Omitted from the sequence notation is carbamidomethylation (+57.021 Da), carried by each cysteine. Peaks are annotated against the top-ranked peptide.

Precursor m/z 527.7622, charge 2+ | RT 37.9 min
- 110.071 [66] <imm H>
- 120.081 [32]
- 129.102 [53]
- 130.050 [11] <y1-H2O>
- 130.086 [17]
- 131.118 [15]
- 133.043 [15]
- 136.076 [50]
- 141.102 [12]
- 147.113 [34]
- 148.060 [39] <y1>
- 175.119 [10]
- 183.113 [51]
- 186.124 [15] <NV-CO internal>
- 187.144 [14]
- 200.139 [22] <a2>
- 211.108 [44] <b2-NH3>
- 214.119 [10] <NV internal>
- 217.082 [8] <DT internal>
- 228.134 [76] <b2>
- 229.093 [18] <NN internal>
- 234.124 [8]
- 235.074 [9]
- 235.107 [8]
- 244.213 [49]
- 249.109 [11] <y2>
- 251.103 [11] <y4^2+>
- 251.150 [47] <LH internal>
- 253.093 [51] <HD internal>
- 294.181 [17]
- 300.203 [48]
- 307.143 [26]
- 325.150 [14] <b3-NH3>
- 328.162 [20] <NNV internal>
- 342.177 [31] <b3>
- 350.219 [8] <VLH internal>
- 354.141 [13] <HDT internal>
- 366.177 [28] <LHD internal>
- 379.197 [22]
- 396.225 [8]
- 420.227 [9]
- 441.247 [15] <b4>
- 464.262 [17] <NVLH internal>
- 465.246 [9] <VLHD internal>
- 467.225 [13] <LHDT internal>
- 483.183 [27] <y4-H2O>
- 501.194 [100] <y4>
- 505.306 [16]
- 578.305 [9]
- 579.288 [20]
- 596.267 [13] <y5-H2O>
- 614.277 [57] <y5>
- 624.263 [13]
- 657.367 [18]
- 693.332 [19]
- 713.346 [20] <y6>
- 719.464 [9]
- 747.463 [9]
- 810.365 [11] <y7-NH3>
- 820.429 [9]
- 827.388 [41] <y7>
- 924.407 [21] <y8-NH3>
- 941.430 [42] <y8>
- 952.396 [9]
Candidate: LNNVLHDTE (prob. 99%)
Backbone bonds with an ion: 7 of 8
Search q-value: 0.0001
Protein: Pleckstrin homology (PH) domain containing protein (EHI_117920, C4LYX6)
Protein positions: 409-417
Species: Entamoeba histolytica
Observed mass: 1053.510 Da

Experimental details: Sample origin: Entamoeba histolytica HM-1:IMSS. Conditions of this sample: strain: HM-1:IMSS; material: trophozoites; genotype: empty vector (pEhEx-HA mock); treatment: DSP crosslinking; medium: BIS medium; extract: anti-HA co-immunoprecipitation eluate. Protease: trypsin. Acquisition was done on Orbitrap Fusion Lumos.